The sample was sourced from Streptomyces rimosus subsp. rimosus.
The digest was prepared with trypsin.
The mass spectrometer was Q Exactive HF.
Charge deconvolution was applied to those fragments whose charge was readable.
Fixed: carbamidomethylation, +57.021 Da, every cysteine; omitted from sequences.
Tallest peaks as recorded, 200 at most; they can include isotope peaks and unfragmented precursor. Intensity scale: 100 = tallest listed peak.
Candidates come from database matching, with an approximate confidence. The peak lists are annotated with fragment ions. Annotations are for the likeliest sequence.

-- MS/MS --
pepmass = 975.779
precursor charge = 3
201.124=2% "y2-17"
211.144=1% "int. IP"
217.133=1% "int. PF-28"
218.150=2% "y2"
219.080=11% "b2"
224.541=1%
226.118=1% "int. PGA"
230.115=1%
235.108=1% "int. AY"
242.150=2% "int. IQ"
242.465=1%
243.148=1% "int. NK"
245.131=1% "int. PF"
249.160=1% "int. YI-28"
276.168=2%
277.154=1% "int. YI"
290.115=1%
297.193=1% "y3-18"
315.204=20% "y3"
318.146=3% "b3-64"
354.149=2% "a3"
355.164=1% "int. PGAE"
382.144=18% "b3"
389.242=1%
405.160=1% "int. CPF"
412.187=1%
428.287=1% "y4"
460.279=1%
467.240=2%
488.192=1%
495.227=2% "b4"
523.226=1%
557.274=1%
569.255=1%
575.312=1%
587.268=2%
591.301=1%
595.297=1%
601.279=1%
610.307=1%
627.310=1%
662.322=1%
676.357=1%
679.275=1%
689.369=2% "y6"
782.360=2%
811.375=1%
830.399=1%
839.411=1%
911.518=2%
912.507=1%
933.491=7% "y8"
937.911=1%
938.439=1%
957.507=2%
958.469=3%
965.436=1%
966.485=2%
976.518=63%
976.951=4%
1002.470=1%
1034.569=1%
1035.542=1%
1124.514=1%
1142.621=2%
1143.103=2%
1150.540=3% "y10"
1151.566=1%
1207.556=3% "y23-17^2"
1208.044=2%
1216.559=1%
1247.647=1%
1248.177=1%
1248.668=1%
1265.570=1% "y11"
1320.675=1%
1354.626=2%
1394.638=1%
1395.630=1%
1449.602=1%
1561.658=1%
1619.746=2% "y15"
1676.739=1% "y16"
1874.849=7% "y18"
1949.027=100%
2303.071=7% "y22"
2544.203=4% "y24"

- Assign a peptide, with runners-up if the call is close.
  M[+15.9949]AYIQGENKPTGPGAEDGCPFCTIPAK 99%

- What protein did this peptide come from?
  AP-4-A phosphorylase (SRIMR7_34150, A0ABY3ZAV0), residues 26 to 52.